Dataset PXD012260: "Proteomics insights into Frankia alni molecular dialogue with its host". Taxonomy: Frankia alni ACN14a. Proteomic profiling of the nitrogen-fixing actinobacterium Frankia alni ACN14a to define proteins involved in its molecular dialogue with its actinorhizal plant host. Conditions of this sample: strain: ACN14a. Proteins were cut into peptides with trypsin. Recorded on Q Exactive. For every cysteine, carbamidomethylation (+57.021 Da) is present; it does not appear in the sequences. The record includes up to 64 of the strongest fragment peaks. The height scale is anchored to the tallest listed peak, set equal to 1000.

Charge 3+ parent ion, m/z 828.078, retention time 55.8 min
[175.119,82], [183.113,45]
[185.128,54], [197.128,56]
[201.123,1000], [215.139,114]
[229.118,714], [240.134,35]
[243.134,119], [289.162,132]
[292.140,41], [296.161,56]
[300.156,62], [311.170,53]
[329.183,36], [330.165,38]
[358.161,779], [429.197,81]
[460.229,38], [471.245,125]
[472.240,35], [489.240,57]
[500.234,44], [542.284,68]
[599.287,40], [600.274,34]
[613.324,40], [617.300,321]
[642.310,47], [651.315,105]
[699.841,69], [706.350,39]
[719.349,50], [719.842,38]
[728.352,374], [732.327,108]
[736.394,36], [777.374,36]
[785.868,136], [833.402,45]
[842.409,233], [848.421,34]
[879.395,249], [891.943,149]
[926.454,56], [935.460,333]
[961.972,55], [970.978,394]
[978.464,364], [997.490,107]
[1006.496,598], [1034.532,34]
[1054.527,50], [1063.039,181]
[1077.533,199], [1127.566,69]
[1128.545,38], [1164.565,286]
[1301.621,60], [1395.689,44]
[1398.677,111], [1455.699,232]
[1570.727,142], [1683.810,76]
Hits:
1. DLEIAASVLDGPHSVVFDQAENR: firm
PTMs: none; Calculated mass: 2481.2136 Da; Intensity explained: 92%; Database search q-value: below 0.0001; Protein: Ornithine carbamoyltransferase (argF, Q0RFB0); Stretches of unproven order: D1-L2, A20-E21
Fragment ions:
* 175.119 = y1
* 185.128 = int(IA)
* 201.123 = a2
* 215.139 = int(LE-CO)
* 229.118 = b2
* 243.134 = int(LE)
* 289.162 = y2
* 292.140 = int(GPH)
* 329.183 = int(AASV)
* 330.165 = a3
* 358.161 = b3
* 471.245 = b4
* 489.240 = y4
* 542.284 = b5
* 599.287 = y5-H2O
* 600.274 = y5-NH3
* 613.324 = b6
* 617.300 = y5
* 642.310 = y11-H2O^2
* 651.315 = y11^2
* 699.841 = y12^2
* 719.349 = y13-H2O^2
* 719.842 = y13-NH3^2
* 728.352 = y13^2
* 732.327 = y6
* 785.868 = y14^2
* 833.402 = y15-H2O^2
* 842.409 = y15^2
* 879.395 = y7
* 891.943 = y16^2
* 926.454 = y17-H2O^2
* 935.460 = y17^2
* 961.972 = y18-H2O^2
* 970.978 = y18^2
* 978.464 = y8
* 997.490 = b19^2
* 1006.496 = y19^2
* 1054.527 = y20-NH3^2
* 1063.039 = y20^2
* 1077.533 = y9
* 1127.566 = y21^2
* 1164.565 = y10
* 1301.621 = y11
* 1398.677 = y12
* 1455.699 = y13
* 1570.727 = y14
* 1683.810 = y15